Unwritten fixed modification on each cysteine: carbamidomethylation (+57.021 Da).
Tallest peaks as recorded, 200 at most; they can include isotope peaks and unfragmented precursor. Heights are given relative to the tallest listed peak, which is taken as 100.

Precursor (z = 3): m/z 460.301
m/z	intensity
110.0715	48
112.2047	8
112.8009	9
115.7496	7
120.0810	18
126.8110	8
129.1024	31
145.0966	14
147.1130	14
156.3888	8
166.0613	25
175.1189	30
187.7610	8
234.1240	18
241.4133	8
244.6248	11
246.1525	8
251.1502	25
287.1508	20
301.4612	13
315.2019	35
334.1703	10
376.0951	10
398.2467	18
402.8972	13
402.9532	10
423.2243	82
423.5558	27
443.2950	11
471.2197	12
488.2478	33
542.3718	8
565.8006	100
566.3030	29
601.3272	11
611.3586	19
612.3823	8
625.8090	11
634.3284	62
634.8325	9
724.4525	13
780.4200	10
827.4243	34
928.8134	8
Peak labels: y1 147.1130, y3 315.2019, y4 443.2950, y5 542.3718, b3 398.2467, b5 611.3586, b6 724.4525, y1-H2O 129.1024
Candidates:
  RLQVNLLVKPAK | strong
Chemical formula: C63H115N19O15 | Explained intensity: 16% | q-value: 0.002 | From protein: Platelet glycoprotein 4 (CD36, A0A0B8RW07) | Protein's organism: Sus scrofa

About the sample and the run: The sample derives from Sus scrofa domesticus. Protease: trypsin. Instrument used: Q Exactive HF. Fragmentation used: HCD.